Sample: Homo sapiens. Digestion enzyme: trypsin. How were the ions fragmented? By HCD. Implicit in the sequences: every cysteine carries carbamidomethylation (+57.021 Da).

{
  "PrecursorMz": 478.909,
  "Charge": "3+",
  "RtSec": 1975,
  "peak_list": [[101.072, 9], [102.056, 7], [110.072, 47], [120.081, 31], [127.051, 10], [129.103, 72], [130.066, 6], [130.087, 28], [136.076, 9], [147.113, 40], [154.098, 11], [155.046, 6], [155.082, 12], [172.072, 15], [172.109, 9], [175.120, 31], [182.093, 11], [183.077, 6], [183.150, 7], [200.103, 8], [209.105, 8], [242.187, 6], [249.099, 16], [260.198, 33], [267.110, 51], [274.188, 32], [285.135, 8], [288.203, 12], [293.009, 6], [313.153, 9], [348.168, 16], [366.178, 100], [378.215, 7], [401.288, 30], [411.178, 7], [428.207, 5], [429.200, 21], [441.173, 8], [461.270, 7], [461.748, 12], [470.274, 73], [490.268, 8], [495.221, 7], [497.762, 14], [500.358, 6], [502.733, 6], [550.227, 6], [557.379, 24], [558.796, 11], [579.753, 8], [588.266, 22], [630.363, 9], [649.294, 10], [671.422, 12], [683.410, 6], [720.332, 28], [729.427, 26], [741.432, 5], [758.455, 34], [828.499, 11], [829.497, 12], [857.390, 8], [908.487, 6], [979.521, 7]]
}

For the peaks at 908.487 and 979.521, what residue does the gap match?
The step is 71.034; alanine (A) has residue mass 71.037 and matches it.

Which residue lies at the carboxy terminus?
Residue: lysine (K).

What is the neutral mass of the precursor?
Mass (neutral) 1433.705 Da, computed as (m/z − 1.00728) × 3.

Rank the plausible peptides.
GNFHAVYRDDLK (0.99)

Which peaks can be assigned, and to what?
110.072 is H immonium | 120.081 is F immonium | 129.103 is y1-H2O | 130.087 is y1-NH3 | 136.076 is Y immonium | 147.113 is y1 | 155.046 is b2-NH3 | 172.072 is b2 | 242.187 is y2-H2O | 260.198 is y2 | 490.268 is y8^2 | 550.227 is int(YRDD) | 558.796 is y9^2 | 579.753 is b10-NH3^2 | 588.266 is b10^2 | 908.487 is y7 | 979.521 is y8
Another precursor seems to contribute: QASNGVLIR [z=2] - 175.120 is y1 | 200.103 is b2 | 288.203 is y2 | 401.288 is y3 | 500.358 is y4 | 557.379 is y5 | 671.422 is y6 | 758.455 is y7 | 829.497 is y8